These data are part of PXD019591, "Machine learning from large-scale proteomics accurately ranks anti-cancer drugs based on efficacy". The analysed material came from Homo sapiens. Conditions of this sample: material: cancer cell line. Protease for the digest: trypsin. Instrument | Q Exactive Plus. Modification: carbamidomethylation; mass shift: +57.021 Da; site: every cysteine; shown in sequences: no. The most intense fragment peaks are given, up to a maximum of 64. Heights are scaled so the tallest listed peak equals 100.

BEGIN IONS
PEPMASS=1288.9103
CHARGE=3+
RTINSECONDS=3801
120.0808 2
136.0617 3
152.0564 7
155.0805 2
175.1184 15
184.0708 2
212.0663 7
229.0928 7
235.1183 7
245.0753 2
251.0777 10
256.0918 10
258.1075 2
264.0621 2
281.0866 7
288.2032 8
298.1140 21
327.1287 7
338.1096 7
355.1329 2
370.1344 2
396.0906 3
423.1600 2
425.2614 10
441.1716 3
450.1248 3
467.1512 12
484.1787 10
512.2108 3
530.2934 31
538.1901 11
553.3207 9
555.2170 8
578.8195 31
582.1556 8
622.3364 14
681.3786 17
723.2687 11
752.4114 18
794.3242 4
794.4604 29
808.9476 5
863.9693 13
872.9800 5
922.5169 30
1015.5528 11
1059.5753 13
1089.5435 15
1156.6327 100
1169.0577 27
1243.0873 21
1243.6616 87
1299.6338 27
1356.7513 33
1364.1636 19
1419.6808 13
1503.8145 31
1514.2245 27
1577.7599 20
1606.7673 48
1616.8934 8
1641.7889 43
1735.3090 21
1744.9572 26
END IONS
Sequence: NNS[+79.9663]GEAGGAATQELFCSACDQLFLSPHQLQQHLR
Confidence: 99%
PTMs: phosphorylation on S3; Molecular formula: C159H247N50O57PS2; Monoisotopic mass: 3863.7145 Da; Explained intensity: 79%; Backbone bonds with an ion: 23 of 33; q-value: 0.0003; Neutral mass: 3863.709 Da; Order not fixed by the main ion series: G4-E5, G7-A9, A10-Q12, F15-C16, S17-D20
Peak labels: 1156.6327 is y9, 1243.6616 is y10, 1606.7673 is y28^2+, 1356.7513 is y11, 530.2934 is y8^2+, 578.8195 is y9^2+, 1503.8145 is y12, 922.5169 is y7, 794.4604 is y6, 1299.6338 is y21^2+, 1514.2245 is y25^2+, 1744.9572 is y14, 1243.0873 is y20^2+, 298.1140 is b3-H3PO4, 1735.3090 is y31^2+, 1364.1636 is y22^2+, 752.4114 is y12^2+, 681.3786 is y5, 1089.5435 is y18^2+, 175.1184 is y1, 622.3364 is y10^2+, 863.9693 is y14-H2O^2+, 1419.6808 is y23-NH3^2+, 1059.5753 is y8, 425.2614 is y3, 484.1787 is b5-H3PO4, 553.3207 is y4, 555.2170 is b6-H3PO4, 1616.8934 is y13, 288.2032 is y2, 582.1556 is b5, 229.0928 is b2, 212.0663 is b2-NH3, 235.1183 is PH internal, 872.9800 is y14^2+, 808.9476 is y13^2+, 396.0906 is b3, 355.1329 is b4-H3PO4, 120.0808 is imm. F, 258.1075 is QE internal